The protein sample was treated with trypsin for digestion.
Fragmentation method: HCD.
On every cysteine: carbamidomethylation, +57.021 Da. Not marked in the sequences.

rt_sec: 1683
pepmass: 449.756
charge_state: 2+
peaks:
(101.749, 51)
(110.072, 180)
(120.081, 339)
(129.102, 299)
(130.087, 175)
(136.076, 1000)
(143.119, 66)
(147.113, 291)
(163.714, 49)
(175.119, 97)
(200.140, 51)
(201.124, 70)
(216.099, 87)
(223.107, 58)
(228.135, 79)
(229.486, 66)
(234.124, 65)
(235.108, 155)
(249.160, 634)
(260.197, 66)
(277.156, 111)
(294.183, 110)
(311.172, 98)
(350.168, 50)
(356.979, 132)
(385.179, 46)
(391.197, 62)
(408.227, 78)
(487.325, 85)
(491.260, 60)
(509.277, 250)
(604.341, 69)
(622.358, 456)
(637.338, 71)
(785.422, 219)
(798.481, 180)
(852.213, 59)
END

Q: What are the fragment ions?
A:
120.081  imm F
129.102  y1-H2O
130.087  y1-NH3
136.076  imm Y
147.113  y1
216.099  int TN
249.160  a2
277.156  b2
294.183  y2
391.197  y3-NH3
408.227  y3
491.260  y4-H2O
509.277  y4
604.341  y5-H2O
622.358  y5
785.422  y6

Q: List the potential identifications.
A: LYLTNFK (very strong)

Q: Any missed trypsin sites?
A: Count: 0.

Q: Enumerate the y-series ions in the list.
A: y1, y2, y3, y4, y5 and y6.

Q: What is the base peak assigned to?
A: At m/z 136.076: imm Y, corresponding to the immonium ion of tyrosine.